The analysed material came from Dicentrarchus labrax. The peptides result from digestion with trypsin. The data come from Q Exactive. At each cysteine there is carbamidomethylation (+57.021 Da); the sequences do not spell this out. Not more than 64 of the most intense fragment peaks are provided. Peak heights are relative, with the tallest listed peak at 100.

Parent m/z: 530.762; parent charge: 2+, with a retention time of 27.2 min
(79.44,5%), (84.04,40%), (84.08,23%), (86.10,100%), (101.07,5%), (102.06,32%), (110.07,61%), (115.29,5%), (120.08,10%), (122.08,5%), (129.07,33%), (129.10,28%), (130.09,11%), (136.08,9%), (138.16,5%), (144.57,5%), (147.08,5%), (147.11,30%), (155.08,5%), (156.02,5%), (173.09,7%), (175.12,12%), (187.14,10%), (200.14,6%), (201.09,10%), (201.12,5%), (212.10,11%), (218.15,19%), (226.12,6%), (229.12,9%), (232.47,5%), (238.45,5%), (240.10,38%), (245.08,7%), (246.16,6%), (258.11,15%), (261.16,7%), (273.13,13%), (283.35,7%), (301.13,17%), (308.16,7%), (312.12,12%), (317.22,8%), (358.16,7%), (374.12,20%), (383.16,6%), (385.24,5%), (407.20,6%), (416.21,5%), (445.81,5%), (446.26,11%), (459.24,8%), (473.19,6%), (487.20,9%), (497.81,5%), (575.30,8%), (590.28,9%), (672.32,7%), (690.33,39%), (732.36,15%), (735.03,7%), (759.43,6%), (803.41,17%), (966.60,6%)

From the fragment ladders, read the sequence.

The precursor appears at m/z 530.762 with charge 2+; its neutral mass is 1059.509 Da.

y series, C-terminal residue first, counted from water plus a proton (19.018):
y1 147.11: +128.09 = K
y2 218.15: +71.04 = A
y3 317.22: +99.07 = V
y4 446.26: +129.04 = E
y5 575.30: +129.04 = E
y6 690.33: +115.03 = D
y7 803.41: +113.08 = L/I
From: last y ion; to: whole peptide (MH+); difference: 257.11 = a mass that would fit A + W, or E + Q

Result: <gap 257.11>LDEEVAK, incomplete where a mass is shown. Any L could be I.

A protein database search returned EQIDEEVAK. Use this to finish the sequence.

Gap 257.11 -> EQ (257.101)
Its calculated mass is 1059.508 Da, and the precursor gives 1059.509.

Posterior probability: 99%
Annotation:
- imm E-H2O, 84.04
- imm K-NH3, 84.08
- imm L/I, 86.10
- imm Q, 101.07
- a1+, 102.06
- y1-H2O+, 129.10
- y1-NH3+, 130.09
- y1+, 147.11
- y2-H2O+, 200.14
- y2-NH3+, 201.12
- y2+, 218.15
- b2-H2O+, 240.10
- b2+, 258.11
- y3+, 317.22
- internal-IDE, 358.16
- internal-DEE, 374.12
- y4+, 446.26
- internal-DEEV, 473.19
- internal-IDEE, 487.20
- y5+, 575.30
- y6-H2O+, 672.32
- y6+, 690.33
- y7+, 803.41